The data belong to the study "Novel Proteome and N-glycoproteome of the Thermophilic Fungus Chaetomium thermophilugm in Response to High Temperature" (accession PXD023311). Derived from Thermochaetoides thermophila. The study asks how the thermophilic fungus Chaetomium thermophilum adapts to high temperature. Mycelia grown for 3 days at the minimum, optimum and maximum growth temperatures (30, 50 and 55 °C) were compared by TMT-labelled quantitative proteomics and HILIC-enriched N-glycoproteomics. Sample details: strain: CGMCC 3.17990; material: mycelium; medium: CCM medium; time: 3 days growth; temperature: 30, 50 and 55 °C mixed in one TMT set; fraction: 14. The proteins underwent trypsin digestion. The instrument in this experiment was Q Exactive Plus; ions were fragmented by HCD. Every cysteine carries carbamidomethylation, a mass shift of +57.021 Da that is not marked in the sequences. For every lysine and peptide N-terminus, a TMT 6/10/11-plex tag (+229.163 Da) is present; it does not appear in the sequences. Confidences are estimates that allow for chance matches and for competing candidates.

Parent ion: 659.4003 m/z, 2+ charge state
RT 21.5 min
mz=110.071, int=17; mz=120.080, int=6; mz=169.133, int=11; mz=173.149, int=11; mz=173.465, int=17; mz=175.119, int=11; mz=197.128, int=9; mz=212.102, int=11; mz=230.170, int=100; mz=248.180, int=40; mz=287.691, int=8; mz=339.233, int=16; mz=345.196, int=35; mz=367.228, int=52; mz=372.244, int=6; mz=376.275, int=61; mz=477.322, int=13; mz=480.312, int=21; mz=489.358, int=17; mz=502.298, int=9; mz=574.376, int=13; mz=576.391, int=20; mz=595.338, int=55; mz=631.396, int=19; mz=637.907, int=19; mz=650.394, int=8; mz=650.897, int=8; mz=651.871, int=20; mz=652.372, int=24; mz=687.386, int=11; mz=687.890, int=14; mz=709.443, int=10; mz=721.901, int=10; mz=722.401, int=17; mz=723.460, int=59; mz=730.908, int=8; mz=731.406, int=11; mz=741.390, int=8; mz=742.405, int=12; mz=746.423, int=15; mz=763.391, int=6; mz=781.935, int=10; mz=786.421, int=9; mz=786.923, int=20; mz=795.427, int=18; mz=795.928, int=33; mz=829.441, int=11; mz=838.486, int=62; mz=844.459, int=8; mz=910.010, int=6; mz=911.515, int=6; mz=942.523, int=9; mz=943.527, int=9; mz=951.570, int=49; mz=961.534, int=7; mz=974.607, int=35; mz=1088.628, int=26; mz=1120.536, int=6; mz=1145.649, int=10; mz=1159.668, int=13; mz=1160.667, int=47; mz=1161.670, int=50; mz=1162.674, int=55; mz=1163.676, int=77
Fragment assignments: 376.275 = y1 +K, 489.358 = y2 +L, 576.391 = y3 +S, 723.460 = y4 +F, 838.486 = y5 +D, 951.570 = y6 +I, 367.228 = b1 +H, 480.312 = b2 +I, 595.338 = b3 +D, 742.405 = b4 +F, 829.441 = b5 +S, 942.523 = b6 +L, 339.233 = a1, 650.394 = parent-H2O++, 110.071 = H immonium, 120.080 = F immonium, 230.170 = intact tag, 650.897 = parent-H2O++ M+1, 943.527 = b6 M+1
Best hit: HIDFSLK
Confidence: 0.99
Modifications: only the fixed ones
Elemental formula: C56[13C]8H102N12[15N]2O15
Calculated mass: 1316.7858 Da
Precursor mass error: +0.2 ppm
Organism: Chaetomium thermophilum
Observed mass: 1316.786 Da